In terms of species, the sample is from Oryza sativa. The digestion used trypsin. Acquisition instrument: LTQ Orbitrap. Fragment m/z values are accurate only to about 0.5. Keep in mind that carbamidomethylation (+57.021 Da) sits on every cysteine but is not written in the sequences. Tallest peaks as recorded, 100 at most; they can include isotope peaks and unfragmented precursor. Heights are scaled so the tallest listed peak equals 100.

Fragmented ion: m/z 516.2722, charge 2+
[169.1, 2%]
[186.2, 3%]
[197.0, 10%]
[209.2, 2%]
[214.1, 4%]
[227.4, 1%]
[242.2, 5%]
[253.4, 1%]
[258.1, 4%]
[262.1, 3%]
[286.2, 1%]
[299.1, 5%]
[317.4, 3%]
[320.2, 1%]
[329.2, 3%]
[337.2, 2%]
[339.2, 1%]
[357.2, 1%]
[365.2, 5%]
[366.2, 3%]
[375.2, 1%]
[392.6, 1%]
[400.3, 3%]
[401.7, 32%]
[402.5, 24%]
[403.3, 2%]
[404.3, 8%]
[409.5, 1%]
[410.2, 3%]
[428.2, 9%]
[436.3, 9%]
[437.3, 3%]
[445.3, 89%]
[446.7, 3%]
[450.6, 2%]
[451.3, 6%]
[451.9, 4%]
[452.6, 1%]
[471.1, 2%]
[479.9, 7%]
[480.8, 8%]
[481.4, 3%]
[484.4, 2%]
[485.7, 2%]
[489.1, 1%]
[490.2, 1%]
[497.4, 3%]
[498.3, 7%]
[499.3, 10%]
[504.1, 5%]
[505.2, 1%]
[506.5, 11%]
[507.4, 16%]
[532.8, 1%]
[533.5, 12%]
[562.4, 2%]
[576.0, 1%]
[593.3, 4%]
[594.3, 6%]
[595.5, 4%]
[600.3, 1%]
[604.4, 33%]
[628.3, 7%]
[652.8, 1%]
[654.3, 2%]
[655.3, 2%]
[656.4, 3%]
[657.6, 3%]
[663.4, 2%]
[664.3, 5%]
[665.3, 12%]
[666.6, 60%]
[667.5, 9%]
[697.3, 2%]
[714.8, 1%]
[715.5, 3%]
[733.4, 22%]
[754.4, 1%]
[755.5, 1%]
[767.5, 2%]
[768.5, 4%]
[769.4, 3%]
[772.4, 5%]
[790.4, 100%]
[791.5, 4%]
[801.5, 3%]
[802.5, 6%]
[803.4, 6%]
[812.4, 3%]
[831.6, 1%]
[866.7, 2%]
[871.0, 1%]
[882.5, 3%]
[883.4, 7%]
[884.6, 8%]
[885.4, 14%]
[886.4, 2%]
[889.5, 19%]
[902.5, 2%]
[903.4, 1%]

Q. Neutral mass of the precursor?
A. Computed: 1030.530 Da. Method: (m/z − 1.00728) × 2.

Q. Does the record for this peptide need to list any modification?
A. None.

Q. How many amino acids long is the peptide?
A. Residues: 11.

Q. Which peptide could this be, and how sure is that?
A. AAVGEAESGLK, firm

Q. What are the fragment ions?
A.
317.4  y3
404.3  y4
410.2  b5-H2O
428.2  b5
436.3  y9-H2O^2
445.3  y9^2
480.8  y10^2
499.3  b6
507.4  parent-H2O^2
533.5  y5
604.4  y6
628.3  b7
733.4  y7
790.4  y8
791.5  y8 13C
885.4  b10
886.4  b10 13C
889.5  y9

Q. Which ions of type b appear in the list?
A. b5, b6, b7 and b10.

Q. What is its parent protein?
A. Structural maintenance of chromosomes protein (Os01g0904400, Q0JGU1), residues 405 to 415 (shared; other genes: 1).